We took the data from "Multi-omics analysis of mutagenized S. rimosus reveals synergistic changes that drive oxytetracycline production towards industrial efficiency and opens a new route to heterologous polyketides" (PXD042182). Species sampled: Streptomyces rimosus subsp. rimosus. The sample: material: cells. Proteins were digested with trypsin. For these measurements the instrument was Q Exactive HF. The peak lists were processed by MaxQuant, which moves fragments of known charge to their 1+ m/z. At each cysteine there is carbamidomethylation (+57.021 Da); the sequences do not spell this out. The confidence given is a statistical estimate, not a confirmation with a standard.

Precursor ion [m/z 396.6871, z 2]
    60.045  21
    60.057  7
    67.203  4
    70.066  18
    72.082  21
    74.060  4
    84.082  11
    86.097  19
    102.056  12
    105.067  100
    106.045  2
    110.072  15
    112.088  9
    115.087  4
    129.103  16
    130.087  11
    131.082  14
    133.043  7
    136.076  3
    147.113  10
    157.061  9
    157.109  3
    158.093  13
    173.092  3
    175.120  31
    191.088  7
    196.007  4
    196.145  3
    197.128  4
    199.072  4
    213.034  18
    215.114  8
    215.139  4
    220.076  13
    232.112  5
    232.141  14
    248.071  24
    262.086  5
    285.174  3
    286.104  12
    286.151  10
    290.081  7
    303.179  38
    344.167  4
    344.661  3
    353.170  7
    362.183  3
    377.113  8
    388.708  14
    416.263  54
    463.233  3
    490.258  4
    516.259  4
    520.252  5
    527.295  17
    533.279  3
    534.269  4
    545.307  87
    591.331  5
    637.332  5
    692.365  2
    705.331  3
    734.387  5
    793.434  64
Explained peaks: 175.120 -> y1, 232.141 -> y2, 303.179 -> y3, 416.263 -> y4, 545.307 -> y5, 705.331 -> y6, 353.170 -> y6^2, 248.071 -> b2, 377.113 -> b3, 157.109 -> y1-18, 158.093 -> y1-17, 215.114 -> y2-17, 286.151 -> y3-17, 527.295 -> y5-18, 344.167 -> y6-18^2, 344.661 -> y6-17^2, 60.045 -> a1, 220.076 -> a2, 262.086 -> internal CE-28, 290.081 -> internal CE, 86.097 -> Imm-L/I, 102.056 -> Imm-E, 112.088 -> Imm-R-17, 133.043 -> Imm-C(cam)
Best hit: SCEIAGR [99%]
Calculated mass: 791.3596 Da
Explained intensity: 49%
Cleavages seen: 6 of 6
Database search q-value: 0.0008
From protein: F420-dependent glucose-6-phosphate dehydrogenase (fgd2, A0ABY3YS27)
Protein's organism: Streptomyces rimosus
Measured neutral mass: 791.360 Da